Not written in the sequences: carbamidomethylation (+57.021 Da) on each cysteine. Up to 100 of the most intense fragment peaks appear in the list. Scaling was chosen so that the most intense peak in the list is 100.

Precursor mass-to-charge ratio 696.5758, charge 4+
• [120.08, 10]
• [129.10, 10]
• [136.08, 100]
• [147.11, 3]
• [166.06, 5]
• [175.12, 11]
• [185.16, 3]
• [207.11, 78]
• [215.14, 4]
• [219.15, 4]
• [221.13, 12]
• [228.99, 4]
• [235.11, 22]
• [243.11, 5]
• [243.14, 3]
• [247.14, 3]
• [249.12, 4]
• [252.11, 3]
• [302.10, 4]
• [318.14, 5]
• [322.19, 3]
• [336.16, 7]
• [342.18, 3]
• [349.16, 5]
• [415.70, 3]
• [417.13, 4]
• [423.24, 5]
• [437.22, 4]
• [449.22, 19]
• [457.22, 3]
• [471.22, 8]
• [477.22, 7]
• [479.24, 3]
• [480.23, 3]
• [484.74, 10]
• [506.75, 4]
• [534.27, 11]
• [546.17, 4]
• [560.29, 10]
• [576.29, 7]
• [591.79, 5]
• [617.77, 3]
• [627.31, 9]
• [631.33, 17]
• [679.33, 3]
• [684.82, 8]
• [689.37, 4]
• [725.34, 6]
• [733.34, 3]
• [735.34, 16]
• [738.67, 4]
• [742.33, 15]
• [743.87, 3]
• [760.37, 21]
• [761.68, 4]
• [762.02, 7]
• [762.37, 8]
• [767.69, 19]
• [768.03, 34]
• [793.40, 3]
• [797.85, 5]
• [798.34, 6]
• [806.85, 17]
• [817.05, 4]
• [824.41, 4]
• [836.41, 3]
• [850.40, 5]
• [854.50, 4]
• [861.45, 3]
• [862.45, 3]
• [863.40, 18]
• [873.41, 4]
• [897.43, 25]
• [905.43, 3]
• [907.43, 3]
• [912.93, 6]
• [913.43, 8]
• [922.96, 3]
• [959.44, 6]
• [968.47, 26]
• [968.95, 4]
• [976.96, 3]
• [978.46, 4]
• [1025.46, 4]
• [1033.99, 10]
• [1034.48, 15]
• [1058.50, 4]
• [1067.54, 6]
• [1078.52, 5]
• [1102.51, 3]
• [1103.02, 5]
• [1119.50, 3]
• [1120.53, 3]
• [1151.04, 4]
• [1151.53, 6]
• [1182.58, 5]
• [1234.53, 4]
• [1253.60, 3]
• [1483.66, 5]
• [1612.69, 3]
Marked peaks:
mz,ion
175.12,y(1) +R
322.19,y(2) +F
423.24,y(3) +T
560.29,y(4) +H
631.33,y(5) +A
760.37,y(6) +E
897.43,y(7) +H
449.22,y(7) 2+
968.47,y(8) +A
484.74,y(8) 2+
1067.54,y(9) +V
534.27,y(9) 2+
1182.58,y(10) +D
591.79,y(10) 2+
1253.60,y(11) +A
627.31,y(11) 2+
684.82,y(12) 2+ +D
1483.66,y(13) +D
742.33,y(13) 2+
1612.69,y(14) +E
806.85,y(14) 2+
863.40,y(15) 2+ +L
912.93,y(16) 2+ +V
976.96,y(17) 2+ +Q
1033.99,y(18) 2+ +N
1102.51,y(19) 2+ +H
735.34,y(19) 3+
1151.04,y(20) 2+ +P
767.69,y(20) 3+
850.40,y(22) 3+ +TF
235.11,b(2) +AY
336.16,b(3) +T
959.44,b(8)
1058.50,b(9) +V
733.34,y(13)-H2O 2+
797.85,y(14)-H2O 2+
798.34,y(14)-NH3 2+
1025.46,y(18)-NH3 2+
318.14,b(3)-H2O
471.22,b(8)-H2O 2+
207.11,a(2)
215.14,int(LE-CO)
221.13,int(TF-CO)
243.11,int(NQ)
243.14,int(LE)
249.12,int(TF)
252.11,int(HN)
302.10,int(DDA)
342.18,int(NQV)
349.16,int(PHN)
417.13,int(DDAD)
457.22,int(AHTF)
477.22,int(PHNQ)
479.24,int(HNQV)
576.29,int(PHNQV)
120.08,Imm-F
136.08,Imm-Y
768.03,y(20) 3+ isotope
913.43,y(16) 2+ isotope
1103.02,y(19) 2+ isotope
Candidate: AYTFPHNQVLEDDADVAHEAHTFR
Match probability: 99%
Lower-ranked matches: none found
Mods: none | Elemental formula: C123H175N35O40 | Precursor error: +0.2 ppm | Share of listed intensity explained: 80% | Bonds covered: 22 of 23 | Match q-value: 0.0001 | Residues the ladder does not order: A1-Y2

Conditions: Conditions of this sample: organism: Metallosphaera javensis; material: whole cells; treatment: none (host monoculture). Proteins were proteolysed with trypsin. The mass spectrometer used was Orbitrap Exploris 480, with HCD as the fragmentation method.